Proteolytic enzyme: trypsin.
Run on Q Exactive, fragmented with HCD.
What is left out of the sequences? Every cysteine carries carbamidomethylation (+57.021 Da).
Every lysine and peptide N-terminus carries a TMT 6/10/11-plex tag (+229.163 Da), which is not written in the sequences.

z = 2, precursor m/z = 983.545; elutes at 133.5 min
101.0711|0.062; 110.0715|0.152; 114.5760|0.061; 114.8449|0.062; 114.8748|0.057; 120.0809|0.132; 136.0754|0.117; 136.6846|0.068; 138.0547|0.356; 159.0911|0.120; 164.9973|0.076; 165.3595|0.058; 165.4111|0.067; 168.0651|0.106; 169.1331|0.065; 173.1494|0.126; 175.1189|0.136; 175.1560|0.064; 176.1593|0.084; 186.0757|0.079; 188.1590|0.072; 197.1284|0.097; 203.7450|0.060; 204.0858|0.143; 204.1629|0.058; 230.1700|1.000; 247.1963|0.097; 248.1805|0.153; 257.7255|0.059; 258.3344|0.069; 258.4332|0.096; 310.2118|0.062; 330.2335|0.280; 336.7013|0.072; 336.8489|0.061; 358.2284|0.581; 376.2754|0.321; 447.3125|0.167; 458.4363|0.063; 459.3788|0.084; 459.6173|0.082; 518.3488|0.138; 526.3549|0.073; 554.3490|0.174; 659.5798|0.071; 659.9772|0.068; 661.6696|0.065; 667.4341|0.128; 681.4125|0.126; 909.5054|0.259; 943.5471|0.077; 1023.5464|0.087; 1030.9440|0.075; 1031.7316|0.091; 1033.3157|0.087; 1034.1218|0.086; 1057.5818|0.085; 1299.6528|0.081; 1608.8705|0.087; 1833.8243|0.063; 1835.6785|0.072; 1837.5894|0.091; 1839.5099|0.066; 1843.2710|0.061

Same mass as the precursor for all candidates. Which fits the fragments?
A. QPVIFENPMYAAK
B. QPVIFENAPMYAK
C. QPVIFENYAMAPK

Answer: A, QPVIFENPMYAAK. Matched ions (b and y): 13 for A, 11 for B and 10 for C.

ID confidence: 0.99
Assigned peaks:
376.2754  y1+
447.3125  y2+
518.3488  y3+
681.4125  y4+
909.5054  y6+
1023.5464  y7+
1299.6528  y9+
1608.8705  y12+
358.2284  b1+
554.3490  b3+
667.4341  b4+
943.5471  b6+
1057.5818  b7+
330.2335  a1+
526.3549  a3+
310.2118  PVI internal
101.0711  immonium Q
120.0809  immonium F
136.0754  immonium Y
230.1700  cleaved tag